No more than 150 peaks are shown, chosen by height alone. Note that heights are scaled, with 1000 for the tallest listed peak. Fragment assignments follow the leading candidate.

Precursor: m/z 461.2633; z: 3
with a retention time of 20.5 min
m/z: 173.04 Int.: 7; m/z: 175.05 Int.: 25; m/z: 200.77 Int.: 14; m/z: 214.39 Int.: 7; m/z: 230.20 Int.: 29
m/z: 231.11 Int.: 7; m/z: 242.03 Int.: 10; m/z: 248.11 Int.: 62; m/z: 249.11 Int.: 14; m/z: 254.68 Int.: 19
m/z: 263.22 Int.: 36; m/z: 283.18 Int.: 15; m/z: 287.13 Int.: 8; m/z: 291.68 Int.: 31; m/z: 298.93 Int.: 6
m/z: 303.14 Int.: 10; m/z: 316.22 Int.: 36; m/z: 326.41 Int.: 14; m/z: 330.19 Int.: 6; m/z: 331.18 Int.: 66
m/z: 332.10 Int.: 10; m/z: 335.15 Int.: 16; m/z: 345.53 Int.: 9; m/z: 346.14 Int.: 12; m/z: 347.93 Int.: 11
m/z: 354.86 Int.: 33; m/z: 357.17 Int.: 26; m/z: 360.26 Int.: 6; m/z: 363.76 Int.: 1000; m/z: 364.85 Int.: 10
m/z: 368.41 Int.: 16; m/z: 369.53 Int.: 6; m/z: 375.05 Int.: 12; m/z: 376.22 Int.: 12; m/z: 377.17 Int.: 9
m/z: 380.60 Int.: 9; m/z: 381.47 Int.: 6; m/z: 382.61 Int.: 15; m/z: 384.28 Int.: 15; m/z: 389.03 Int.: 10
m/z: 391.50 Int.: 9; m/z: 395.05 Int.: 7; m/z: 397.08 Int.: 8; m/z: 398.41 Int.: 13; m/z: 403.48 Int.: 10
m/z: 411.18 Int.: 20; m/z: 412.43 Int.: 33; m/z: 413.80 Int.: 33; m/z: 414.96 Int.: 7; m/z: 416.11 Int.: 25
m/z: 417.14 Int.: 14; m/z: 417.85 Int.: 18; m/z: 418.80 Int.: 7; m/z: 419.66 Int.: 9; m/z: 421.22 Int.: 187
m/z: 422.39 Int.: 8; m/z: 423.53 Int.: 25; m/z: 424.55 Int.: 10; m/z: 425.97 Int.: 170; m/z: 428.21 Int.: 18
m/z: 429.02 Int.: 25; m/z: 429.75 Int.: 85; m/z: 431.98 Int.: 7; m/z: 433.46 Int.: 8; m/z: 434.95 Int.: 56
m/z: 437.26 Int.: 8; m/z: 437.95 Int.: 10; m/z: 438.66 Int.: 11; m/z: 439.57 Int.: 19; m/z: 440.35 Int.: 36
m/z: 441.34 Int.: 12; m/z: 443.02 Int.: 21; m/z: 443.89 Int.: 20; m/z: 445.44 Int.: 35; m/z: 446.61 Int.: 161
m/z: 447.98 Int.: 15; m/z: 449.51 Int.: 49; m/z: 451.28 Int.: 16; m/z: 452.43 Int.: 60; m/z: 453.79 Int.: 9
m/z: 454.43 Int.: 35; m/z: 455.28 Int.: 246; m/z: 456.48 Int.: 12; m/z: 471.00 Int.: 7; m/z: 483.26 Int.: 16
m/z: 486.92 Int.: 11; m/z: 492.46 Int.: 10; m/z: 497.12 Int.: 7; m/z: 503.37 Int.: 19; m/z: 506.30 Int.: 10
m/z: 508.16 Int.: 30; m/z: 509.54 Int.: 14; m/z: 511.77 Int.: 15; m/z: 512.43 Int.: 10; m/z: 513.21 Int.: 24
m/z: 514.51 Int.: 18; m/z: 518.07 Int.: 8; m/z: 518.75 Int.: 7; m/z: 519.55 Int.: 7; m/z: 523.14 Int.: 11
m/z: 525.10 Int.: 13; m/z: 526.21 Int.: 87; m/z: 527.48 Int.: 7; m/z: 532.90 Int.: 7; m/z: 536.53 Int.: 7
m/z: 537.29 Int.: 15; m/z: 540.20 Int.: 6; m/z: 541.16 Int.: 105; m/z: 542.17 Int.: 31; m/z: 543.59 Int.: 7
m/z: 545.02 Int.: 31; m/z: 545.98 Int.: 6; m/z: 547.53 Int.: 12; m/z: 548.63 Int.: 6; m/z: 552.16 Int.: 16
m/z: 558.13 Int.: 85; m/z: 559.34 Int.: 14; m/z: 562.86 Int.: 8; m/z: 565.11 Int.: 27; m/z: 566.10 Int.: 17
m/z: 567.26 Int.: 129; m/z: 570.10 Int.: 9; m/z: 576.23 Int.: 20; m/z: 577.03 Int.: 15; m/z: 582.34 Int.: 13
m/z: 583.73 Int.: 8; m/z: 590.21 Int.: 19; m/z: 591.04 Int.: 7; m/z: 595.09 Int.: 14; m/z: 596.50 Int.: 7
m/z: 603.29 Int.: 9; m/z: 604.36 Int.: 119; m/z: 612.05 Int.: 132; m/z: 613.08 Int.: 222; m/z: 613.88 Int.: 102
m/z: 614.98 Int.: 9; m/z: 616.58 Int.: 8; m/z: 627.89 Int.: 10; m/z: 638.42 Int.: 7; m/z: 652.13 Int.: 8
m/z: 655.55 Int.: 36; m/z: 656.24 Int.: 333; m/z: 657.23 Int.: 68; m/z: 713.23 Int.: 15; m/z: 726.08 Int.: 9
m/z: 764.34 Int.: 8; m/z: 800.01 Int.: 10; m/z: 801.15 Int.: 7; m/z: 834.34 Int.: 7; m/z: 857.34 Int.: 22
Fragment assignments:
| m/z | ion |
|---|---|
| 175.05 | y1 +R |
| 291.68 | y5++ |
| 363.76 | y7++ +GS |
| 421.22 | y8++ +N[+0.9840] |
| 541.16 | b3 +[+229.1629]-TPL |
| 656.24 | b4 +N[+0.9840] |
| 357.17 | b5++ +G |
| 857.34 | b7 +SG |
| 604.36 | b10++ +PPR |
| 513.21 | a3 |
| 526.21 | y10++ or b9++ |
| 455.28 | parent-H2O+++ |
| 542.17 | b3 M+1 |
| 657.23 | b4 M+1 |
Assignment: [+229.1629]-TPLN[+0.9840]GSGPPRR
Posterior probability: 99%
Elemental formula: C56[13C]4H101N18[15N]O18
Calculated monoisotopic mass: 1380.7677 Da
Cleavages seen: 6 of 10
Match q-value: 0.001
Protein: Isoform 3 of Echinoderm microtubule-associated protein-like 2 (Eml2, Q7TNG5-3)
Precursor neutral mass: 1380.768 Da
Order not fixed by the main ion series: T1-L3, P8-R10

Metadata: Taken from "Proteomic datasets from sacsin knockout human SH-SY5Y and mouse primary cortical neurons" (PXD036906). The sample was prepared from Mus musculus. Protein digestion was performed with trypsin. Fragmentation technique: CID. MS2 resolution: low (0.5 m/z tolerance).